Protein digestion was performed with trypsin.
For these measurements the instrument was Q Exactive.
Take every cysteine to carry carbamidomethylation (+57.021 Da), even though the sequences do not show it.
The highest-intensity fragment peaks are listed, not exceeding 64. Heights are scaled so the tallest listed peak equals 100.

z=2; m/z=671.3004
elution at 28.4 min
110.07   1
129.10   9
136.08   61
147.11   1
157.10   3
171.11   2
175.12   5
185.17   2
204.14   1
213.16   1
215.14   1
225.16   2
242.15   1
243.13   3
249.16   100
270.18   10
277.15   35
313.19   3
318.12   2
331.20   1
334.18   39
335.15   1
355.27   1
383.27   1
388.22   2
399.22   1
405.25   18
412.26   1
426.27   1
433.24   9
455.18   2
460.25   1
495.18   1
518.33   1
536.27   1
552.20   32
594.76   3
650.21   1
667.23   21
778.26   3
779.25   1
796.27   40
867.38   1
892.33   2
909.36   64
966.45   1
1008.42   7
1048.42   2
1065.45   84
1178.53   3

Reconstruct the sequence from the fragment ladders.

With m/z 671.3004 and charge 2+, the precursor has a neutral mass of 1340.586 Da.

y series (read from the C-terminus; start 19.018, water plus a proton):
y1 175.12: +156.10 = R
y2 335.15: +160.03 = C(+57.02)
y3 495.18: +160.03 = C(+57.02)
y4 552.20: +57.02 = G
y5 667.23: +115.03 = D
y6 796.27: +129.04 = E
y7 909.36: +113.09 = L/I
y8 1008.42: +99.06 = V
y9 1065.45: +57.03 = G
y10 1178.53: +113.08 = L/I
Gap between the last y ion and the whole peptide (MH+): 163.06 = Y

b ladder (N-terminus first), start = proton (1.007):
b2 277.15: +276.14 = maybe L/I + Y; order not shown
b3 334.18: +57.03 = G
b4 433.24: +99.06 = V

The peptide assignment is YIGVIEDGCCR, for which the calculated mass is 1340.585 Da. The masses do not tell L from I, so that choice is not read from the ladders.

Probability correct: 0.99
Fragment ions:
249.16  a2
1065.45  y9
909.36  y7
136.08  imm. Y
796.27  y6
334.18  b3
277.15  b2
552.20  y4
667.23  y5
405.25  a4
270.18  int. IGV
433.24  b4
129.10  int. GV-CO
1008.42  y8
175.12  y1
778.26  y6-H2O
1178.53  y10
243.13  int. IE
157.10  int. GV
455.18  y7++
185.17  int. VI-CO
318.12  y2-NH3
1048.42  y9-NH3
171.11  int. IG
892.33  y7-NH3
215.14  int. IE-CO
495.18  y3
779.25  y6-H2O iso1
650.21  y5-NH3
335.15  y2
399.22  int. GVIE
383.27  int. IGVI
213.16  int. VI